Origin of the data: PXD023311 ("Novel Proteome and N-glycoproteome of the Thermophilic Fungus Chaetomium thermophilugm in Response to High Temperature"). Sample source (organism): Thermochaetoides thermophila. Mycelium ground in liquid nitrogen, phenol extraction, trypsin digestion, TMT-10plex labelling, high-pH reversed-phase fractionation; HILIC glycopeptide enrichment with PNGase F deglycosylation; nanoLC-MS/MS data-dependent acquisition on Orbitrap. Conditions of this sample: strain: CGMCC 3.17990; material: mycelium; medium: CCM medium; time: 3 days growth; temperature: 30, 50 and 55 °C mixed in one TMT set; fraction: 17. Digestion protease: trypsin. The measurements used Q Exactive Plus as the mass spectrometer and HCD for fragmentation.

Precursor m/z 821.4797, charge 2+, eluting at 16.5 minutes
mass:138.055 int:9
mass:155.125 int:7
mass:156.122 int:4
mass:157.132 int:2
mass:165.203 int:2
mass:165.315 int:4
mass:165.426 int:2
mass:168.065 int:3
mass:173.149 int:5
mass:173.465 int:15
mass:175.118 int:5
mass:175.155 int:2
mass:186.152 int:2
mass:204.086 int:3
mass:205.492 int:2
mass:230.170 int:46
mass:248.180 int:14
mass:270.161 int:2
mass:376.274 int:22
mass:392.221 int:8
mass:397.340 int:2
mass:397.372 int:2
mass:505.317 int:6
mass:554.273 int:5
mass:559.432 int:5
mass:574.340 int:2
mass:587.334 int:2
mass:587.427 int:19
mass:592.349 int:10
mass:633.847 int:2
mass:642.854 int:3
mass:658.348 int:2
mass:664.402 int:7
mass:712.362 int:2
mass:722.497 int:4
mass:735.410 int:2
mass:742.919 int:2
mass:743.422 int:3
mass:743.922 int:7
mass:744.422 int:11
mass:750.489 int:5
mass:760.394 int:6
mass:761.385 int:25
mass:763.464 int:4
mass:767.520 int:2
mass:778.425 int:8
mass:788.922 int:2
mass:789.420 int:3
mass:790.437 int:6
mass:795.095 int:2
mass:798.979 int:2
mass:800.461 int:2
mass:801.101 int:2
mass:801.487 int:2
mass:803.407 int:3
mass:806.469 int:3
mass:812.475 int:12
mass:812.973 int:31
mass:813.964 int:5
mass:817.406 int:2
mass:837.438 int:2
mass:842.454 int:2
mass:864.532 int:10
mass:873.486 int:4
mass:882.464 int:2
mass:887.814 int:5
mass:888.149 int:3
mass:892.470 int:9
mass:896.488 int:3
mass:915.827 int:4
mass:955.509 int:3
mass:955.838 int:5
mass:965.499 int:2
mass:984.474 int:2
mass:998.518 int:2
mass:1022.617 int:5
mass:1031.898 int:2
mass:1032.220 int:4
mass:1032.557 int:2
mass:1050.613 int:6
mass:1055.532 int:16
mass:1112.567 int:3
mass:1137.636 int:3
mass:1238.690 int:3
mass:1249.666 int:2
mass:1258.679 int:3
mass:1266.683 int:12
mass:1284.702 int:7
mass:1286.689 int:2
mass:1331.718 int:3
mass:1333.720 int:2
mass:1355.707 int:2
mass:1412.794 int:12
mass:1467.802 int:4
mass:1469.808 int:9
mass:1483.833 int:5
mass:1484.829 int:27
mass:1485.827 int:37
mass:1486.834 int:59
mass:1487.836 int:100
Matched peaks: y1 (376.274), y2 (505.317), y3 (592.349), y4 (778.425), y5 (892.470), y6 (1055.532), b1 (587.427), b2 (750.489), b3 (864.532), b4 (1050.613), b5 (1137.636), b6 (1266.683), b6 2+ (633.847), y3-H2O (574.340), b6-NH3 (1249.666), a1 (559.432), a2 (722.497), a4 (1022.617), a6 (1238.690), prec-H2O 2+ (812.475), prec-NH3 2+ (812.973), whole tag (230.170)
Potential peptides:
  [+229.1629]-K[+229.1629]YNWSEK[+229.1629] | high
Modified residues: a TMT 6/10/11-plex tag on the N-terminus, a TMT 6/10/11-plex tag on K1 and a TMT 6/10/11-plex tag on K7 | Formula: C68[13C]12H123N14[15N]3O19 | Theoretical neutral mass: 1640.9495 Da | Precursor mass error: -2.8 ppm | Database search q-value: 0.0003 | From protein: Ribosomal protein L37 (CTHT_0011850, G0S101) | Residues: 46-52 | Measured neutral mass: 1640.945 Da | Stretches of unproven order: none